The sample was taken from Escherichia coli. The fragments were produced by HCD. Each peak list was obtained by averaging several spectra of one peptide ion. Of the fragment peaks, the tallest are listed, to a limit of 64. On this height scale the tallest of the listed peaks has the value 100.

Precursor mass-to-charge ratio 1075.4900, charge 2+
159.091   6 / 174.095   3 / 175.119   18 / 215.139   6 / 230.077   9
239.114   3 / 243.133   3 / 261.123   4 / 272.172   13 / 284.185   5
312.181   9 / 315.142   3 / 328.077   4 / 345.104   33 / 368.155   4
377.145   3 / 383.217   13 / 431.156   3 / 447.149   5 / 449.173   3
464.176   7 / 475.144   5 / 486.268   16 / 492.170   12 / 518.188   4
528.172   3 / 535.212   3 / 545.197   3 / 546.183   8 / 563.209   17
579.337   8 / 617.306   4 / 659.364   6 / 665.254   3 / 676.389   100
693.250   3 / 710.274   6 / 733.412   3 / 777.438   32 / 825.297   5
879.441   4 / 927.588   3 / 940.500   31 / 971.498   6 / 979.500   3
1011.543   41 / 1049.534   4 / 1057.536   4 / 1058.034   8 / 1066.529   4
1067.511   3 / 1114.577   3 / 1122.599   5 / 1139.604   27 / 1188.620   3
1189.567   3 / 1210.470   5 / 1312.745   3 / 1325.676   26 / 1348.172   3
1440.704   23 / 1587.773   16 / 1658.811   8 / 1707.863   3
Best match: DNDFAFDWQAYTPPVAHR 99%
Mods: none
Elemental formula: C99H132N26O29
Calculated mass: 2148.9654 Da
Share of listed intensity explained: 77%
Cleavages seen: 15 of 17
Peaks accounted for:
  175.119 y1
  312.181 y2
  383.217 y3
  579.337 y5
  676.389 y6
  777.438 y7
  940.500 y8
  1011.543 y9
  1139.604 y10
  1325.676 y11
  1440.704 y12
  1587.773 y13
  1658.811 y14
  230.077 b2
  345.104 b3
  492.170 b4
  563.209 b5
  710.274 b6
  825.297 b7
  1210.470 b10
  659.364 y6-NH3
  328.077 b3-NH3
  475.144 b4-NH3
  545.197 b5-H2O
  546.183 b5-NH3
  693.250 b6-NH3
  464.176 a4
  535.212 a5
  315.142 int WQ
  377.145 int NDF
  159.091 immonium W